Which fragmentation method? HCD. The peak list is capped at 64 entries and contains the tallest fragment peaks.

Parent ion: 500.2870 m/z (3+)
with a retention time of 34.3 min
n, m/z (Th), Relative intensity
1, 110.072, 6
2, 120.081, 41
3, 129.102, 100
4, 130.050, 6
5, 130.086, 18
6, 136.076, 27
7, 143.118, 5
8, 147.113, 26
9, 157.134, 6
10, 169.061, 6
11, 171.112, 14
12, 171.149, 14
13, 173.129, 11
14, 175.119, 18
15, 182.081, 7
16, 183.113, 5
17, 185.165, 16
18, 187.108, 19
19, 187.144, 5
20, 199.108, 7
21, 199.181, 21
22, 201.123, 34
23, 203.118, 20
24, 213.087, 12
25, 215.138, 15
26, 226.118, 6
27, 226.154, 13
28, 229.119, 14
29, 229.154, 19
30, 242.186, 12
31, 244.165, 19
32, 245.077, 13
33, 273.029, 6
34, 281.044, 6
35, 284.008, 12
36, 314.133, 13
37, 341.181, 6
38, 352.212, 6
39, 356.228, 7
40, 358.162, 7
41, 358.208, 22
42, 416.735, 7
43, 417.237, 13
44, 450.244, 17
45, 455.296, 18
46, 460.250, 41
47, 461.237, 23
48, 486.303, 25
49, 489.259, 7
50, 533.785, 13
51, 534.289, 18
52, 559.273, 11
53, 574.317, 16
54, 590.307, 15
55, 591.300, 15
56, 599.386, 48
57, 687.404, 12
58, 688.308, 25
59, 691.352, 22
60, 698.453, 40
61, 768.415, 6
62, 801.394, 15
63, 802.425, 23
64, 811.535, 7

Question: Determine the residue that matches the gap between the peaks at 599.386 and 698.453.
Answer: With a residue mass of 99.068, valine (V) matches the gap of 99.067.

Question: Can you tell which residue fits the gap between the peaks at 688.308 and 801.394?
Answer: The gap comes to 113.086. The residue that fits is leucine or isoleucine (L/I), residue mass 113.084.

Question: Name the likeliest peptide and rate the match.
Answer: KLDSDELVKQVPK
Reliability: 0.99

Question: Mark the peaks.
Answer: 147.113 is y1; 244.165 is y2; 599.386 is y5; 698.453 is y6; 811.535 is y7; 242.186 is b2; 559.273 is b5; 688.308 is b6; 801.394 is b7; 129.102 is y1-H2O; 130.086 is y1-NH3; 226.154 is y2-H2O; 356.228 is internal VKQ; 358.162 is internal DEL; 455.296 is internal VKQV

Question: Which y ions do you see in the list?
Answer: y1, y2, y5, y6 and y7.

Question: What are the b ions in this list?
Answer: b2, b5, b6 and b7.

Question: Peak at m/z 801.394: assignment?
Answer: The ion at m/z 801.394 is b7, corresponding to the first 7 residues (KLDSDEL), charge 1+.

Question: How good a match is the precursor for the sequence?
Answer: Calculated m/z: 500.2874; error: -0.7 ppm.